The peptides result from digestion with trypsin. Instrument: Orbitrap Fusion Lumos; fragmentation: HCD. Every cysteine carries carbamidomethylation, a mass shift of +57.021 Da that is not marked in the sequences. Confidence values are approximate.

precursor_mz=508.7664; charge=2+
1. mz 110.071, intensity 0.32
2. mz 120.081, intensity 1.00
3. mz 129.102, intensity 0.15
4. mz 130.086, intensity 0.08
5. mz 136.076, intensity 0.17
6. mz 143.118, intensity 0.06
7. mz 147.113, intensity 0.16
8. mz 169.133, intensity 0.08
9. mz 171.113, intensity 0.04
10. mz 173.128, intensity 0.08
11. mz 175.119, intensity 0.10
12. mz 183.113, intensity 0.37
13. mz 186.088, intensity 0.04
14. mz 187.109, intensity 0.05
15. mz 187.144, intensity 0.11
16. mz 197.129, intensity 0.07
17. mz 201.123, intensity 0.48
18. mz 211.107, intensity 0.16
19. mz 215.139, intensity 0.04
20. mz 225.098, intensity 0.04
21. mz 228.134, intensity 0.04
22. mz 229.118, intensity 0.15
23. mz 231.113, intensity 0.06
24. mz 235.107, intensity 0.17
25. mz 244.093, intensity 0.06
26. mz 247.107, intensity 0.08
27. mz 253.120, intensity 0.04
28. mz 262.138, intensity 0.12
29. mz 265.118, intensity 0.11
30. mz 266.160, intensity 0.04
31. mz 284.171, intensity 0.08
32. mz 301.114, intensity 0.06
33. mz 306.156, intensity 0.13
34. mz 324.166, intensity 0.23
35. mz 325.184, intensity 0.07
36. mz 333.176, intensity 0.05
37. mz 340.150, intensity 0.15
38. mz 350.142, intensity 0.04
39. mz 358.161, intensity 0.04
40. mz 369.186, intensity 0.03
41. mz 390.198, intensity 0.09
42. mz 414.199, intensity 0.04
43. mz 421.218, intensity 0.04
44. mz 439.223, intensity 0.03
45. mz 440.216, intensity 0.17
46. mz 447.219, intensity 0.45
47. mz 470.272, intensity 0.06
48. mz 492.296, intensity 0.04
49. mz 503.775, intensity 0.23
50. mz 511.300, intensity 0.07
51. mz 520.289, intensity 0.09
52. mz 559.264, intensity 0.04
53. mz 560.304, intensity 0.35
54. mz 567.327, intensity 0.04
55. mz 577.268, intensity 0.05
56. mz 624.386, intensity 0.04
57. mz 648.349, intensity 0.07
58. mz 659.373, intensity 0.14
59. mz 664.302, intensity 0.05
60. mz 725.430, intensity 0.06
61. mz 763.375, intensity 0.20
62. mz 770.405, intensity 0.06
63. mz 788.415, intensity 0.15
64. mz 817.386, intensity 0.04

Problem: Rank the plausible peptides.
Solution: EVEVIGGADK (prob. 99%)

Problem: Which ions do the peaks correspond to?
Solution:
147.113  y1
262.138  y2
333.176  y3
390.198  y4
447.219  y5
560.304  y6
659.373  y7
788.415  y8
229.118  b2
358.161  b3
129.102  y1-H2O
130.086  y1-NH3
770.405  y8-H2O
211.107  b2-H2O
340.150  b3-H2O
201.123  a2
186.088  int. GGA
228.134  int. IGG
244.093  int. GAD
301.114  int. GGAD
Probably mixed in: VSHPVQNFS (2+), giving b2 187.109, y2 253.120, b3 324.166, b4 421.218, b5 520.289, b6 648.349